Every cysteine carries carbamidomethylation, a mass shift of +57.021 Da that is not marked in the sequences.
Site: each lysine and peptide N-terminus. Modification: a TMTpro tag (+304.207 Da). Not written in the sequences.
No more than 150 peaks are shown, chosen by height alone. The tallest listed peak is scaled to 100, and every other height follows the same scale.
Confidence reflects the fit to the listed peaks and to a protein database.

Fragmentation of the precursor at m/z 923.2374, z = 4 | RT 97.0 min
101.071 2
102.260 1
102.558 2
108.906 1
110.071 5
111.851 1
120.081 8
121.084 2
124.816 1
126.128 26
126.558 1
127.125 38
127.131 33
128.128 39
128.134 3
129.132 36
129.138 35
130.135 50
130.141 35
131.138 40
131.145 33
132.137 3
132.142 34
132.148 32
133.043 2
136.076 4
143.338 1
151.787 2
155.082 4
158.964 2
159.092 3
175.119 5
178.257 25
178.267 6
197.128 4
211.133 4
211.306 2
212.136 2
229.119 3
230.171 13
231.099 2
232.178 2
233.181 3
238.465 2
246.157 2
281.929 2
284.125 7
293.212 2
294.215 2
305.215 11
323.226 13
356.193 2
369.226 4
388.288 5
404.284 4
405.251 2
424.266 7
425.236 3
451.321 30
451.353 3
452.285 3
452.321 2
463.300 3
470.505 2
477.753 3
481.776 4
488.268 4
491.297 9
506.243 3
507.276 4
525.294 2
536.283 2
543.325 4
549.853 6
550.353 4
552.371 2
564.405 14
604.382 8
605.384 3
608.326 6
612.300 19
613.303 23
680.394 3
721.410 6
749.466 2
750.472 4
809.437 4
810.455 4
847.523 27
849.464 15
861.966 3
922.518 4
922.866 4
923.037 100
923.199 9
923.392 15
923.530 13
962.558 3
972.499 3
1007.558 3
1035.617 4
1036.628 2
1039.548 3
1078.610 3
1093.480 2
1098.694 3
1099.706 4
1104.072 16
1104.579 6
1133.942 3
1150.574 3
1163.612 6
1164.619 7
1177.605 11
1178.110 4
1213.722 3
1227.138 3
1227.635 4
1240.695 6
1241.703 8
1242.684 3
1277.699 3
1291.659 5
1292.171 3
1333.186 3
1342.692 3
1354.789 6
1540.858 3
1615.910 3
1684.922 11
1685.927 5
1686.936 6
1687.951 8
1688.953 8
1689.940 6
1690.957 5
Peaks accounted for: 130.135 [reporter ion], 131.138 [reporter ion], 128.128 [reporter ion], 127.125 [reporter ion], 129.132 [reporter ion], 129.138 [reporter ion], 130.141 [reporter ion], 132.142 [reporter ion], 127.131 [reporter ion], 131.145 [reporter ion], 132.148 [reporter ion], 451.321 [y1+], 847.523 [y5+], 126.128 [reporter ion], 1104.072 [b17++], 849.464 [b5+], 564.405 [y2+], 1177.605 [b18++], 305.215 [whole tag], 120.081 [F immonium], 424.266 [y5++], 1164.619 [b8+], 284.125 [internal-PGE], 721.410 [b4+], 608.326 [b3+], 1104.579 [b17++ isotope], 1291.659 [b20++], 507.276 [b2+], 1178.110 [b18++ isotope], 750.472 [y4+], 1227.635 [b19++ isotope], 128.134 [reporter ion], 1150.574 [y17++], 132.137 [reporter ion], 962.558 [b6+], 1227.138 [b19++], 1039.548 [b16++], 1292.171 [b20++ isotope], 1333.186 [b21-H2O++], 1277.699 [b9+], 1007.558 [y6+], 452.321 [y1+ isotope], 133.043 [C(cam) immonium], 121.084 [F immonium isotope], 101.071 [Q immonium]
Shortlist:
  SDTLQISDLLVSESREEFVETCPGELK (99%)
Error: +5.5 ppm
Share of listed intensity explained: 56%
Cleavages seen: 18 of 26
Protein: Microtubule-associated protein 2 (Map2, P20357)
Species: Mus musculus
Neutral mass: 3688.920 Da

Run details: Organism: Mus musculus. Recorded for this sample: material: heart. Cleaved with trypsin. Spectra were acquired by HCD fragmentation; the instrument was Orbitrap Fusion Lumos.